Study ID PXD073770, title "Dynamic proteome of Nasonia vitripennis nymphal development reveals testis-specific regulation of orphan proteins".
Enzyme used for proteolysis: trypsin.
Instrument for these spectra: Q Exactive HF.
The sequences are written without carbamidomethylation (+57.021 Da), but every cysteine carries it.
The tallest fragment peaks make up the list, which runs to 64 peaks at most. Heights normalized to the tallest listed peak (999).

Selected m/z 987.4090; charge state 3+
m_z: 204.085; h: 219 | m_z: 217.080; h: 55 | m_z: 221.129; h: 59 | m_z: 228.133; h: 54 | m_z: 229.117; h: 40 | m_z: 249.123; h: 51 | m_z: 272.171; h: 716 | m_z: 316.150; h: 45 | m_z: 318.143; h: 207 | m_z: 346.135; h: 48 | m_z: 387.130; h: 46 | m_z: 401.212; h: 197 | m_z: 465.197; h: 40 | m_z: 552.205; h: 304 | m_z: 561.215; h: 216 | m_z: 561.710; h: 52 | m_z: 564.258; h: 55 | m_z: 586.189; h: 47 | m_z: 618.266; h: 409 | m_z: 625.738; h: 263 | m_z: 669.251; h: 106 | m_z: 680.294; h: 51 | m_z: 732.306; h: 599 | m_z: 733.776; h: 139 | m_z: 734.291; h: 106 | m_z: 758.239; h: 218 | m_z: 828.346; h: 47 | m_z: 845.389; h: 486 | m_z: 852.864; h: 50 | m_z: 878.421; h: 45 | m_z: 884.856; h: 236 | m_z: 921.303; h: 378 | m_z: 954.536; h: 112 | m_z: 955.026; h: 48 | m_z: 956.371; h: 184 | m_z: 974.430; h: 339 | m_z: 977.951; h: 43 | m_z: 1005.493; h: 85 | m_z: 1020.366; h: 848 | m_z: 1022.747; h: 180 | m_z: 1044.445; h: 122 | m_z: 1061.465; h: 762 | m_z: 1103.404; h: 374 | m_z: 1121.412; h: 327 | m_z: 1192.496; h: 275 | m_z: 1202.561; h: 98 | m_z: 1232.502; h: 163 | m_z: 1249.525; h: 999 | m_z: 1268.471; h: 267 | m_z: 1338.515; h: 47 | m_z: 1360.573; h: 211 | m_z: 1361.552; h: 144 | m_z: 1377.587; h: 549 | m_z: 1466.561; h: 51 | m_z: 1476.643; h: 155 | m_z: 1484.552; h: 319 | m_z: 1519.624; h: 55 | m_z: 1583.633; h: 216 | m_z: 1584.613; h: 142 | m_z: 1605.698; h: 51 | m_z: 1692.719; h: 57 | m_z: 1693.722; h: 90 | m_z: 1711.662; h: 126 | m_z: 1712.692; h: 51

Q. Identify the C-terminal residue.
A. Arginine, R.

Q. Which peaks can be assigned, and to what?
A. 217.080 (internal SE), 221.129 (internal TF-CO), 228.133 (internal VQ), 229.117 (internal EV), 249.123 (internal TF), 272.171 (y2), 316.150 (internal SEV), 387.130 (internal CEP), 401.212 (y3), 465.197 (internal TFSE), 552.205 (b10-H2O++), 561.215 (b10++), 586.189 (b5), 618.266 (y5), 625.738 (b11-H2O++), 669.251 (b12-H2O++), 680.294 (y12-H2O++), 732.306 (y6), 733.776 (b13-H2O++), 758.239 (b7), 845.389 (y7), 884.856 (b16++), 921.303 (b8), 956.371 (b9-CH4SO), 974.430 (y8), 1020.366 (b9), 1044.445 (y9-NH3), 1061.465 (y9), 1103.404 (b10-H2O), 1121.412 (b10), 1192.496 (y10), 1232.502 (y11-NH3), 1249.525 (y11), 1268.471 (b11), 1360.573 (y12-NH3), 1377.587 (y12), 1466.561 (b13-H2O), 1476.643 (y13), 1484.552 (b13), 1519.624 (b14-CH4SO), 1583.633 (b14), 1605.698 (y14), 1692.719 (y15), 1693.722 (y15 M+1), 1711.662 (b15)

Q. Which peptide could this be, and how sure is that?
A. HGM(ox)EDGDYVTFSEVQGMSELNGCEPR
Probability correct: 99%

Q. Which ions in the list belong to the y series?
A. y2, y3, y5, y6, y7, y8, y9, y10, y11, y12, y13, y14 and y15.

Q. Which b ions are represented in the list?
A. b5, b7, b8, b9, b10, b11, b13, b14, b15 and b16.

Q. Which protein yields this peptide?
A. E1 ubiquitin-activating enzyme (A0A7M7T829), residues 240 to 265.

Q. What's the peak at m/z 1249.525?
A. You are looking at y11 at m/z 1249.525, which corresponds to the last 11 residues (GMSELNGCEPR), charge 1+.